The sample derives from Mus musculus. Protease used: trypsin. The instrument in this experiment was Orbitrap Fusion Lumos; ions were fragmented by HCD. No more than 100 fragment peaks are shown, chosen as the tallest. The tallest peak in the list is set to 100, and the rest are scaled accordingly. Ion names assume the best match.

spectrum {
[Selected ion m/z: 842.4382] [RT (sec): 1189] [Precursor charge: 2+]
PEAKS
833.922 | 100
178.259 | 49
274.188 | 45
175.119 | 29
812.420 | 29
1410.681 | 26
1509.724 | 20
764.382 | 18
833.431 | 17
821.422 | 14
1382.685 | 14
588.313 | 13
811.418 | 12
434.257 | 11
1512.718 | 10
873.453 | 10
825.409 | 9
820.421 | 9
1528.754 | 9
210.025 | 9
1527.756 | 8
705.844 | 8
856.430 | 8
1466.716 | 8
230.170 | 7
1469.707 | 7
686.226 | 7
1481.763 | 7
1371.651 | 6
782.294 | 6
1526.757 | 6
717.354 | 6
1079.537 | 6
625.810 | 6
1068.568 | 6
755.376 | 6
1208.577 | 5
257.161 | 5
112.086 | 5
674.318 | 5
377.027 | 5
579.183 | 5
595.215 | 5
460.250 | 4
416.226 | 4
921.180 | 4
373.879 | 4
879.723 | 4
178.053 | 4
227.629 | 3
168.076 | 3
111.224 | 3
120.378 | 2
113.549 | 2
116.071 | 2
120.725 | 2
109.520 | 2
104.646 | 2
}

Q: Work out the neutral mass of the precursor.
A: By the relation M = (m/z − 1.00728) × 2, M is 1682.862 Da.

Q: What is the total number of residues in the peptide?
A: 11 residues.

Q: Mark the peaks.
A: 175.12 (y(1)), 274.19 (y(2)), 460.25 (y(4)), 588.31 (y(5)), 717.35 (y(6)), 873.45 (y(7)), 625.81 (y(10)²⁺), 434.26 (b(1)), 811.42 (b(4)), 1410.68 (b(9)), 705.84 (b(9)²⁺), 755.38 (b(10)²⁺), 257.16 (y(2)-NH3), 856.43 (y(7)-NH3), 1079.54 (b(6)-NH3), 1382.69 (a(9)), 833.43 (precursor-H2O²⁺), 833.92 (precursor-NH3²⁺), 112.09 (imm(R-NH3))

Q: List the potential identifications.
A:
- (tmtpro)-EFTEREQGEVR (confidence 99%)

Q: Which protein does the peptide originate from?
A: Ubiquitin carboxyl-terminal hydrolase isozyme L1 (Uchl1, Q9R0P9), residues 203 to 213.

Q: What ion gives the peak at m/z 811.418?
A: m/z 811.418, ion b(4), the first 4 residues (EFTE), charge 1+.

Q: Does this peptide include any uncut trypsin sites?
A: Missed after R5; count 1.